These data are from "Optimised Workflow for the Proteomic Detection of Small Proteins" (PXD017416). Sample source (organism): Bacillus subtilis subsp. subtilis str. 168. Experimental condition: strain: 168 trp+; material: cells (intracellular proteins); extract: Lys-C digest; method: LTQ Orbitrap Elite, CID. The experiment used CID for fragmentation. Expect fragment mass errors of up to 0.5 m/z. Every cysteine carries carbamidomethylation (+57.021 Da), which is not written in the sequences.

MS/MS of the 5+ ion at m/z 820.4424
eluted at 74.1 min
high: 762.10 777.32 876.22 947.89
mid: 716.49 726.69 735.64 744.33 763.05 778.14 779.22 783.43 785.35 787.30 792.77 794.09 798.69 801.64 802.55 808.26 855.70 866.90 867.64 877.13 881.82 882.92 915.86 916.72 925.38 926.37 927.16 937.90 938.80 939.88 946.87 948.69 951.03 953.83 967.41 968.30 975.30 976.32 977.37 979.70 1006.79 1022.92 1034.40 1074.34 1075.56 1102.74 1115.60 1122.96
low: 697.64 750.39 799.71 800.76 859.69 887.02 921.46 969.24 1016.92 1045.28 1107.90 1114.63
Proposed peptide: ALIVTADANEAVALSARNIPGVTVVEAN(+0.98)GINVLDVVNHEK isolated at M+1, probability 25% or ALIVTADANEAVALSARNIPGVTVVEANGINVLDVVN(+0.98)HEK isolated at M+1, probability 5% or ALIVTADANEAVALSARN(+0.98)IPGVTVVEAN(+0.98)GINVLDVVNHEK, probability 5% or ALIVTADAN(+0.98)EAVALSARNIPGVTVVEAN(+0.98)GINVLDVVNHEK, probability 5%
Fragment matches under the best match: 735.64 y21(3+); 762.10 y14(2+); 876.22 y16(2+); 1074.34 b22(2+); 1102.74 y21(2+)